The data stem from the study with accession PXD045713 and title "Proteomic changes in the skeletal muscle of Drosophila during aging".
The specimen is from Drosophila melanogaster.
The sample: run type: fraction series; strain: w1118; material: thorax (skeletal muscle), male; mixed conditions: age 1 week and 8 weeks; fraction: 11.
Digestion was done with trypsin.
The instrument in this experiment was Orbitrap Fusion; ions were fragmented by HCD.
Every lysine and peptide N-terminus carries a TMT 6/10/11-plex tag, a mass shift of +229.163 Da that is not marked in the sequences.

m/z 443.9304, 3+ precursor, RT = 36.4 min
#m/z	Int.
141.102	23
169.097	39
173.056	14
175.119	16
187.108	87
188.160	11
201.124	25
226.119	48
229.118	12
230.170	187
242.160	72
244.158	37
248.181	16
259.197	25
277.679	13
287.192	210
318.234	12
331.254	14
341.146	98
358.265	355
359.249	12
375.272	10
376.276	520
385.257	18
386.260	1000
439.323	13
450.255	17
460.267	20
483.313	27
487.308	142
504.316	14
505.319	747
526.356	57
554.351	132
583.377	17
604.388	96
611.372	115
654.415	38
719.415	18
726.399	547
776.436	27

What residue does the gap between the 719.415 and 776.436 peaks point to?
Gap: 57.021 | Match: glycine (G) | Residue mass: 57.021

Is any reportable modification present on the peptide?
None to report.

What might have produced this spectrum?
GVPAGDVEK (99%)

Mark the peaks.
376.276 is y1; 505.319 is y2; 604.388 is y3; 719.415 is y4; 776.436 is y5; 287.192 is b1; 386.260 is b2; 483.313 is b3; 554.351 is b4; 611.372 is b5; 726.399 is b6; 359.249 is y1-17; 487.308 is y2-18; 244.158 is y2-18(2+); 259.197 is a1; 358.265 is a2; 526.356 is a4; 583.377 is a5; 141.102 is internal PA-28; 169.097 is internal PA; 173.056 is internal GD; 201.124 is internal VE-28; 226.119 is internal PAG; 229.118 is internal VE; 341.146 is internal PAGD; 230.170 is tag ion

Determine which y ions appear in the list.
y1, y2, y3, y4 and y5.